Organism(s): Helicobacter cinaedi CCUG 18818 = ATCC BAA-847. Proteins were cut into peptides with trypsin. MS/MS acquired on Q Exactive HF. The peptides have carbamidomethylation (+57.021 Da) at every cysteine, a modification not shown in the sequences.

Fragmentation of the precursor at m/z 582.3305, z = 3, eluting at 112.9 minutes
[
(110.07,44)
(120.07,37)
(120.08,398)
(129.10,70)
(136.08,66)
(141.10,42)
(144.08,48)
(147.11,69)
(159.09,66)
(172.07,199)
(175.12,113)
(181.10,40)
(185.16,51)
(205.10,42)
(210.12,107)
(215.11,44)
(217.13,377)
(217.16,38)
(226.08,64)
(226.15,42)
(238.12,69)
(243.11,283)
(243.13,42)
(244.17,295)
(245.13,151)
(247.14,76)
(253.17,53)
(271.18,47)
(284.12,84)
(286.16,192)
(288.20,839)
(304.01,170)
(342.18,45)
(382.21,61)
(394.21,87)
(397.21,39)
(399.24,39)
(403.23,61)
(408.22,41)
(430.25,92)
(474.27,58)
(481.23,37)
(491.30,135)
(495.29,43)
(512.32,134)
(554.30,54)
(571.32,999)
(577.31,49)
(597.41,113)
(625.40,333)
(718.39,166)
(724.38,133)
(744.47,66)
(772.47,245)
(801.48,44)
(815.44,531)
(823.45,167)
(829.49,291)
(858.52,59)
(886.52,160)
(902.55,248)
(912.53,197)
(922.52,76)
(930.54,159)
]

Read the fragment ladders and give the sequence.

Since the precursor at m/z 582.3305 has charge 3+, its neutral mass is 1743.970 Da.

Start at 19.018 (water plus a proton) and follow the y series from the C-terminus:
y1 175.12: +156.10 = R
y2 288.20: +113.08 = L/I
y3 403.23: +115.03 = D
y4 474.27: +71.04 = A
y5 571.32: +97.05 = P
y6 718.39: +147.07 = F
y7 815.44: +97.05 = P
Beyond the last y ion, up to the whole peptide (MH+): 929.54 = an unassigned stretch

The b ladder begins at 1.007 (a proton) and is read from the N-terminus:
b(n) 399.24: +398.23 = an unassigned stretch
b(n) 512.32: +113.08 = L/I
b(n) 625.40: +113.08 = L/I
b(n) 772.47: +147.07 = F
b(n) 829.49: +57.02 = G
b(n) 930.54: +101.05 = T

What the steps support is [398.23]LLFGTPFPADLR; they leave the rest open. Mass does not tell L from I, so L stands for either.

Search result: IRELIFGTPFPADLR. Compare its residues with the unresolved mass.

IRE accounts for the 398.23 gap (calc. 398.228).
Peptide mass: 1743.967 Da (calculated).

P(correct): 99%
Explained peaks:
  120.08 imm F
  175.12 y1
  205.10 int. FG
  217.13 int. PF-CO
  243.13 int. EL
  245.13 int. PF
  253.17 b2-NH3
  271.18 y2-NH3
  284.12 int. PAD
  286.16 y5(2+)
  288.20 y2
  382.21 b3-NH3
  397.21 int. PADL
  399.24 b3
  403.23 y3
  408.22 y7(2+)
  474.27 y4
  495.29 b4-NH3
  512.32 b4
  554.30 y5-NH3
  571.32 y5
  597.41 a5
  625.40 b5
  718.39 y6
  744.47 a6
  772.47 b6
  815.44 y7
  829.49 b7
  902.55 a8
  912.53 b8-H2O
  930.54 b8
Another precursor seems to contribute: NGAVVFFWPK (2+, m/z 582.81): y1 147.11, b2 172.07, b3 243.11, y2 244.17, b4 342.18, y3 430.25, y4 577.31, y5 724.38, y6 823.45, y7 922.52